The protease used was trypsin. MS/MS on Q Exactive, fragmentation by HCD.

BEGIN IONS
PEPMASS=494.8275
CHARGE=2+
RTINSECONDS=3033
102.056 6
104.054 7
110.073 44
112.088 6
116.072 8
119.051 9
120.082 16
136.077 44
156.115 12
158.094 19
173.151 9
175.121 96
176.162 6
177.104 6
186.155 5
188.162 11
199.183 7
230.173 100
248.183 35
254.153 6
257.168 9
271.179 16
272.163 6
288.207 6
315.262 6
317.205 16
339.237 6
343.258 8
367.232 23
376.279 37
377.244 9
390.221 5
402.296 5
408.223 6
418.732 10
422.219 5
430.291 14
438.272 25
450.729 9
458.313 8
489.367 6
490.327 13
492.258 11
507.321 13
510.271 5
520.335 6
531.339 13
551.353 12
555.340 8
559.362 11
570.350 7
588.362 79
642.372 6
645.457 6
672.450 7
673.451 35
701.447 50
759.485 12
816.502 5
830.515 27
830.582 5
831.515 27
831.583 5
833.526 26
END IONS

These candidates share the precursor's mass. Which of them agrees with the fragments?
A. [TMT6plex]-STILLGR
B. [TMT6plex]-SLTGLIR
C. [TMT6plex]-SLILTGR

[TMT6plex]-SLTGLIR (B). Matched b and y ion counts: 5 for A, 10 for B and 5 for C.

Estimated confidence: 99%
Ion assignments: 230.173: whole tag | 175.121: y1 | 588.362: b4 | 701.447: b5 | 673.451: a5 | 158.094: y1-NH3 | 271.179: y2-NH3 | 317.205: b1 | 430.291: b2 | 531.339: b3 | 559.362: y5 | 458.313: y4 | 570.350: b4-H2O | 672.450: y6 | 288.207: y2 | 112.088: imm(R-NH3) | 272.163: int. LTG | 254.153: int. LTG-H2O | 402.296: a2